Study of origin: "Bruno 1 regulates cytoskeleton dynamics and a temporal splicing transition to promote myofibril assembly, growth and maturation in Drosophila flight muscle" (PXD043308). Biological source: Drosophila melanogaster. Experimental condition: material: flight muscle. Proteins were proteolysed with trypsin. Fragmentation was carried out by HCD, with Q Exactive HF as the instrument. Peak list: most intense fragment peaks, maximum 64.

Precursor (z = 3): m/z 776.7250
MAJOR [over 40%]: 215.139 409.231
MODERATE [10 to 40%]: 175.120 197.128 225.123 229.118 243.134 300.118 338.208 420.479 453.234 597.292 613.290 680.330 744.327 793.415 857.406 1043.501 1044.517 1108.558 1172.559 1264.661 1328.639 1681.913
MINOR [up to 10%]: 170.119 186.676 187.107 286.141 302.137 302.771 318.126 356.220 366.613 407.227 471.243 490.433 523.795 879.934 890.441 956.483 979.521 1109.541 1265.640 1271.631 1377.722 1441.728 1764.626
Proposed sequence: EIIDVSTELGVESVIM[Oxidation]GMPHR, probability 60%; alternatively EIIDVSTELGVESVIMGM[Oxidation]PHR, probability 40%
Protein's organism: Drosophila melanogaster
Observed mass: 2327.153 Da
Assigned peaks, taking the likeliest candidate:
| m/z | ion |
|---|---|
| 175.120 | y1+ |
| 409.231 | y3+ |
| 597.292 | y5+ |
| 744.327 | y6+ |
| 857.406 | y7+ |
| 956.483 | y8+ |
| 1043.501 | y9+ |
| 1172.559 | y10+ |
| 1271.631 | y11+ |
| 1328.639 | y12+ |
| 1441.728 | y13+ |
| 879.934 | y16++ |
| 243.134 | b2+ |
| 356.220 | b3+ |
| 471.243 | b4+ |
| 680.330 | y6-CH4SO+ |
| 793.415 | y7-CH4SO+ |
| 979.521 | y9-CH4SO+ |
| 1108.558 | y10-CH4SO+ |
| 1377.722 | y13-CH4SO+ |
| 225.123 | b2-H2O+ |
| 338.208 | b3-H2O+ |
| 453.234 | b4-H2O+ |
| 215.139 | a2+ |
| 187.107 | internal VS |
| 229.118 | internal ID |
| 286.141 | internal GVE |
| 302.137 | internal DVS |